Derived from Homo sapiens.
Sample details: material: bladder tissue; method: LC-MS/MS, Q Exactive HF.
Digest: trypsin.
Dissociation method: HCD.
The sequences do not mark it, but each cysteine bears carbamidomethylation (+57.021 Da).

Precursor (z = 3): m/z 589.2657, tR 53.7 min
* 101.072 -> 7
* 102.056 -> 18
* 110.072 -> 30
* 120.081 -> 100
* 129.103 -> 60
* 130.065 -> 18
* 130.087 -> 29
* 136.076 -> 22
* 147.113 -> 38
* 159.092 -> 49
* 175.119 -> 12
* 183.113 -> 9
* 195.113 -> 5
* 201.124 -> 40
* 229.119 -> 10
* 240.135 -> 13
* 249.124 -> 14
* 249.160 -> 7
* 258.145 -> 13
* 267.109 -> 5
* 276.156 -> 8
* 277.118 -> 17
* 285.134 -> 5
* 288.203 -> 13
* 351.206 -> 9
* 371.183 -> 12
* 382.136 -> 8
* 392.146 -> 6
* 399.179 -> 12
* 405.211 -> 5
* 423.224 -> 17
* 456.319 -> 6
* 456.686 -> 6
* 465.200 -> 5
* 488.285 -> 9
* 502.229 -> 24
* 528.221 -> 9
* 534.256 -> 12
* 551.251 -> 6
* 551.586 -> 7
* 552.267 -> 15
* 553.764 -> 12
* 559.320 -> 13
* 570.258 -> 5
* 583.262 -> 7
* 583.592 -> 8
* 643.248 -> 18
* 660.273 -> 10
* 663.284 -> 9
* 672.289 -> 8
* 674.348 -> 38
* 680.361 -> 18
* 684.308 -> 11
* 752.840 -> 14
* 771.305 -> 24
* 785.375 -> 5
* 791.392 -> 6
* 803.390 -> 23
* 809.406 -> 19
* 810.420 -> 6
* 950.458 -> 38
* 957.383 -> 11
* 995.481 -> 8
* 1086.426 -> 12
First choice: GGFHEDQWEKEFEK (confidence 99%)
Modified residues: none
Chemical formula: C80H108N20O26
Share of listed intensity explained: 69%
Bonds covered: 13 of 13
Neutral mass: 1764.775 Da
Fragment matches:
y1+ 147.113
y2+ 276.156
y3+ 423.224
y4+ 552.267
y5+ 680.361
y6+ 809.406
y6++ 405.211
y7+ 995.481
y10++ 684.308
y11++ 752.840
y11+++ 502.229
y12+++ 551.251
y13+++ 570.258
b4+ 399.179
b5+ 528.221
b6+ 643.248
b7+ 771.305
b8+ 957.383
b9+ 1086.426
b11++ 672.289
y1-H2O+ 129.103
y1-NH3+ 130.087
y2-H2O+ 258.145
y4-H2O+ 534.256
y6-H2O+ 791.392
y8-NH3++ 553.764
b11-H2O++ 663.284
a4+ 371.183
prec-H2O+++ 583.262
prec-NH3+++ 583.592
int. EF-CO 249.124
int. HE 267.109
int. EF 277.118
int. FH 285.134
int. HED 382.136
Imm-Q 101.072
Imm-E 102.056
Imm-H 110.072
Imm-F 120.081
Imm-W 159.092
y12+++ iso1 551.586